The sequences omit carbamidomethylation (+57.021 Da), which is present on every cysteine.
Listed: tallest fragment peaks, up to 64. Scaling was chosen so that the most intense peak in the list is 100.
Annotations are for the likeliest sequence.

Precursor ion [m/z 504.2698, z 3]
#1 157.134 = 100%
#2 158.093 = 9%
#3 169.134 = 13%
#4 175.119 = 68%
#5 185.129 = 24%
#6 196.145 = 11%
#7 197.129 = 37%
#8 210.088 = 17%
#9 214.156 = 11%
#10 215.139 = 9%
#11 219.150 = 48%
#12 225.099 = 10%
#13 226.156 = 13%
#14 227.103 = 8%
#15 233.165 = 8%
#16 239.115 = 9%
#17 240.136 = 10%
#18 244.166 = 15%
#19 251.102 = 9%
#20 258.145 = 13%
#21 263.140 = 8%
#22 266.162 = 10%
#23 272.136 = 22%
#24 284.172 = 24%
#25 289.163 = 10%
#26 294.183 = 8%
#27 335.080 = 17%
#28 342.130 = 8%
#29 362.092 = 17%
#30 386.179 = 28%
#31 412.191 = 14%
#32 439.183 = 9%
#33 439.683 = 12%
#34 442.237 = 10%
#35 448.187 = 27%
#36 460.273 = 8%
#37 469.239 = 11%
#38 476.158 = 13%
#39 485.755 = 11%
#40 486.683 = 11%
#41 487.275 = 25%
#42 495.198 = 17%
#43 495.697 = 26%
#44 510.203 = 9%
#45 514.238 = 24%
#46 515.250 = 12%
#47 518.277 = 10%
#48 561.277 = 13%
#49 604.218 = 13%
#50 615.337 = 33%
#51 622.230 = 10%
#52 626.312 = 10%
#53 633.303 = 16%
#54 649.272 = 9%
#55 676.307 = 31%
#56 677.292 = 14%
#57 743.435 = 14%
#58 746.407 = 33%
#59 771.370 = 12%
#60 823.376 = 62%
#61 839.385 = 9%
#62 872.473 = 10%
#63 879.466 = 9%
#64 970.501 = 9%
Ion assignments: 158.093 is y1-NH3 | 175.119 is y1 | 214.156 is a2 | 442.237 is y7 2+ | 485.755 is y8 2+ | 746.407 is y6 | 970.501 is y8
Plausible peptides:
  QIEGISHSEIIER | good, 90%
Calculated monoisotopic mass: 1509.7787 Da
Mass error: +5.8 ppm
Explained intensity: 13%
Backbone bonds with an ion: 4 of 12
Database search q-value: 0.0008
Protein: Dynactin subunit 2 (101735731, A0A8R1WKY0)
Residues: 288-300
Species: Bombyx mori
Observed mass: 1509.788 Da
Residues whose order the peaks leave open: Q1-I5, S8-E12

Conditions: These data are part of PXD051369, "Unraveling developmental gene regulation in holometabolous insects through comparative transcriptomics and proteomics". The analysed material came from Bombyx mori. The enzyme used for digestion was trypsin. Acquisition details: instrument Orbitrap Exploris 480, fragmentation HCD.